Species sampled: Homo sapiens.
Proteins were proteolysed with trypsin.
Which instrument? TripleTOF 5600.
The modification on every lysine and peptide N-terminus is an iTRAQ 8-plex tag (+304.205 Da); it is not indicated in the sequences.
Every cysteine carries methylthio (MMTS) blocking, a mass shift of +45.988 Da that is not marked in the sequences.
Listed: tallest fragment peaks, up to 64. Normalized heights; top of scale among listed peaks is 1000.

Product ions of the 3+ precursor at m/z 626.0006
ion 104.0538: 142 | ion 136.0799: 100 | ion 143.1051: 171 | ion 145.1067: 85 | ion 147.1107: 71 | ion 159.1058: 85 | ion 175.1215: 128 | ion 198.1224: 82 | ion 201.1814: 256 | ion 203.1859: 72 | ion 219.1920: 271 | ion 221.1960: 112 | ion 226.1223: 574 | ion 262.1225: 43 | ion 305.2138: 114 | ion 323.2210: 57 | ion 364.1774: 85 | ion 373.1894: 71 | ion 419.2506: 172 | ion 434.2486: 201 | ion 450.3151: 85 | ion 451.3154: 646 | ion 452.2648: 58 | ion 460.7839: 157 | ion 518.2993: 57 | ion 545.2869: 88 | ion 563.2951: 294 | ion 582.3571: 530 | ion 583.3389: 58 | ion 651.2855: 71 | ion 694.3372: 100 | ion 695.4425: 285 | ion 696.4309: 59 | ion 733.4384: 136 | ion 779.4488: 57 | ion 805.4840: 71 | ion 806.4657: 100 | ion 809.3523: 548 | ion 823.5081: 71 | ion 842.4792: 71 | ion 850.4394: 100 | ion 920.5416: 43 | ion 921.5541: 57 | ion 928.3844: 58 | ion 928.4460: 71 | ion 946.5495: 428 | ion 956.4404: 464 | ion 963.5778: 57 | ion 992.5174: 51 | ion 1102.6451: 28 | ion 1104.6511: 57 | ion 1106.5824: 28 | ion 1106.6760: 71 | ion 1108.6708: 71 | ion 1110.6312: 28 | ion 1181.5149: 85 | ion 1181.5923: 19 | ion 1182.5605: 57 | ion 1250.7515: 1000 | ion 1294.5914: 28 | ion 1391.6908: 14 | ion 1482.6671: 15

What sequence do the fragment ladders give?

The precursor's neutral mass is 1874.980 Da, given m/z 626.0006 and charge 3+.

y series | from C-terminus | start H2O + H+ (19.018):
y1 451.3154: +432.2976 = K(+304.21)
y2 582.3571: +131.0417 = M
y3 695.4425: +113.0854 = L/I
y4 823.5081: +128.0656 = Q
y5 920.5416: +97.0335 = P
From: last y ion; to: whole peptide (MH+); difference: 955.45 = an unresolved gap

With a proton (1.007) as the starting point, the b ladder from the N-terminus reads:
b1 434.2486: +433.2413 = E with the terminal +304.21
b2 563.2951: +129.0465 = E
b3 694.3372: +131.0421 = M
b4 809.3523: +115.0151 = D
b5 956.4404: +147.0881 = F

Peptide matched to the spectrum: EEMDFPQLMK, computed mass 1874.973 Da. The steps do not tell L from I, so the letters chosen there are not shown by the ladders.

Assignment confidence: firm
Fragment ions: 451.3154 = y1, 809.3523 = b4, 582.3571 = y2, 956.4404 = b5, 563.2951 = b2, 695.4425 = y3, 434.2486 = b1, 460.7839 = y5^2, 104.0538 = Imm-M, 305.2138 = whole tag, 694.3372 = b3, 806.4657 = y4-17, 545.2869 = b2-18, 373.1894 = int. QLM, 805.4840 = y4-18, 823.5081 = y4, 452.2648 = y5-17^2, 920.5416 = y5